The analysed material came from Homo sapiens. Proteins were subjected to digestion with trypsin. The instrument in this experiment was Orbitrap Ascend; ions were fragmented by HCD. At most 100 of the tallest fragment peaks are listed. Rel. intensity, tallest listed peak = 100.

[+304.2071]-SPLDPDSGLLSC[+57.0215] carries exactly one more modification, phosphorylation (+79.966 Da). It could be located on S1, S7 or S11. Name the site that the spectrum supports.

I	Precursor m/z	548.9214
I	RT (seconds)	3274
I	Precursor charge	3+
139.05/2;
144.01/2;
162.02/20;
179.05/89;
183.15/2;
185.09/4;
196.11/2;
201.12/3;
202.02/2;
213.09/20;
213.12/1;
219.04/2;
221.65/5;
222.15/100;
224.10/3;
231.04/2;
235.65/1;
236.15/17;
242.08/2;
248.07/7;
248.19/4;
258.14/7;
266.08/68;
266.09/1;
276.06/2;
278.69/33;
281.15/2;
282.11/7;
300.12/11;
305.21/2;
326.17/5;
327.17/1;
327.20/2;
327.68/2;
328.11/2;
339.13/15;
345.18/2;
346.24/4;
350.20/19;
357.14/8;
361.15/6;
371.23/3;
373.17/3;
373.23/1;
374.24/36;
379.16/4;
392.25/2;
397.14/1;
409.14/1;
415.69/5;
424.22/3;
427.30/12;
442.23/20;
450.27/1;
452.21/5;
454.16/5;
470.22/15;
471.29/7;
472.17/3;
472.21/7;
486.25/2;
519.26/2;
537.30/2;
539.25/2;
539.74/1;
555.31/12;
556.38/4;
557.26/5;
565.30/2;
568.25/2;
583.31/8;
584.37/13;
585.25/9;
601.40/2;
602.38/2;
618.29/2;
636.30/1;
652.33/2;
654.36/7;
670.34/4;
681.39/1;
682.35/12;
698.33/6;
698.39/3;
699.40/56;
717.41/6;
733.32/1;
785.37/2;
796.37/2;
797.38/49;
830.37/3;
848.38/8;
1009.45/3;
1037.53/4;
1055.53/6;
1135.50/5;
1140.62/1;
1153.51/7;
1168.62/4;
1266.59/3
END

Site: S1. Peptide: [+304.2071]-S[+79.9663]PLDPDSGLLSC[+57.0215]. The modification must be on S1, not on S7, to fit b3 at 682.35, b4 at 797.38 and y8 at 848.38. Take y2 at 266.08, b3 at 682.35 and b4 at 797.38: this evidence fits S1 and not S11.

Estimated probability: 99%
Peak identities:
179.05	y1 +C[+57.0215]
266.08	y2 +S
379.16	y3 +L
636.30	y6 +SGL
848.38	y8 +PD
472.21	b1 +[+304.2071]-S[+79.9663]
682.35	b3 +PL
797.38	b4 +D
1009.45	b6 +PD
1153.51	b8 +SG
1266.59	b9 +L
248.07	y2-H2O
361.15	y3-H2O
618.29	y6-H2O
733.32	y7-H2O
830.37	y8-H2O
471.29	b2-H3PO4
584.37	b3-H3PO4
699.40	b4-H3PO4
1055.53	b8-H3PO4
1135.50	b8-H2O
1168.62	b9-H3PO4
654.36	a3
185.09	internal DP-CO
201.12	internal LS
213.09	internal DP
258.14	internal SGL
282.11	internal PDS-H2O
300.12	internal PDS
326.17	internal PLD
328.11	internal DPD
357.14	internal PDSG
371.23	internal SGLL
373.17	internal DSGL
470.22	internal PDSGL
583.31	internal PDSGLL
305.21	intact tag